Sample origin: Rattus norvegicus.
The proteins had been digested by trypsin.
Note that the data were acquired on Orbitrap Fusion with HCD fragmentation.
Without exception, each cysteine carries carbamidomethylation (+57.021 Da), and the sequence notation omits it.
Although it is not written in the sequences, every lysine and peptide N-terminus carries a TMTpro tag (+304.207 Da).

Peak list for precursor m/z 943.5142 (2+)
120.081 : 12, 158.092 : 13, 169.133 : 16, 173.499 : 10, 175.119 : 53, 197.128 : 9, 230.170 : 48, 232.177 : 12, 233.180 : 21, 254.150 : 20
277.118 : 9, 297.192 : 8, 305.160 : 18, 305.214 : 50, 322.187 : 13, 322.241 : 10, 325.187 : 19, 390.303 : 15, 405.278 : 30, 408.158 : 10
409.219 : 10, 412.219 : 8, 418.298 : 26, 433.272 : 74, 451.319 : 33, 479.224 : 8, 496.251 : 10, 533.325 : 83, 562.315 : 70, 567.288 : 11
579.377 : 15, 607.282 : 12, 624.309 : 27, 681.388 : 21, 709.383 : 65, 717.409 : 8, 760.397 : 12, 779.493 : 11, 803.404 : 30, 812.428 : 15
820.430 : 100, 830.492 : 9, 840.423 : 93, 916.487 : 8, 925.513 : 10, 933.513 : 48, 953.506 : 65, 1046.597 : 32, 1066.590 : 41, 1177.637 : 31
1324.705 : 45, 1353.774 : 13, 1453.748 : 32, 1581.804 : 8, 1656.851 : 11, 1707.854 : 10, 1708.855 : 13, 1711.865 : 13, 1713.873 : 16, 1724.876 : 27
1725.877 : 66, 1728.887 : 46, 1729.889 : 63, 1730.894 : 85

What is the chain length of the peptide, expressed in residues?
Number of residues: 14.

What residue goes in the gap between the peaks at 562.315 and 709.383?
The step is 147.068; phenylalanine (F) has residue mass 147.068 and matches it.

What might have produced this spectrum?
QEFMILPVGASSFR
Conf.: 0.99

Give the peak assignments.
[(175.12, "y(1)"), (322.19, "y(2)"), (409.22, "y(3)"), (496.25, "y(4)"), (567.29, "y(5)"), (624.31, "y(6)"), (820.43, "y(8)"), (933.51, "y(9)"), (1046.60, "y(10)"), (1177.64, "y(11)"), (1324.71, "y(12)"), (1453.75, "y(13)"), (433.27, "b(1)"), (562.32, "b(2)"), (709.38, "b(3)"), (840.42, "b(4)"), (953.51, "b(5)"), (1066.59, "b(6)"), (158.09, "y(1)-NH3"), (305.16, "y(2)-NH3"), (479.22, "y(4)-NH3"), (607.28, "y(6)-NH3"), (803.40, "y(8)-NH3"), (916.49, "y(9)-NH3"), (405.28, "a(1)"), (681.39, "a(3)"), (812.43, "a(4)"), (925.51, "a(5)"), (169.13, "internal PV-CO"), (197.13, "internal PV"), (254.15, "internal PVG"), (277.12, "internal EF"), (325.19, "internal PVGA"), (408.16, "internal EFM"), (412.22, "internal PVGAS"), (120.08, "immonium F"), (305.21, "cleaved tag")]

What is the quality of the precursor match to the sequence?
The calculated m/z comes out at 943.5119, for an error of +2.4 ppm.

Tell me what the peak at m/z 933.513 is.
m/z 933.513, ion y(9), the last 9 residues (LPVGASSFR), charge 1+.

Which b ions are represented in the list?
b1, b2, b3, b4, b5 and b6.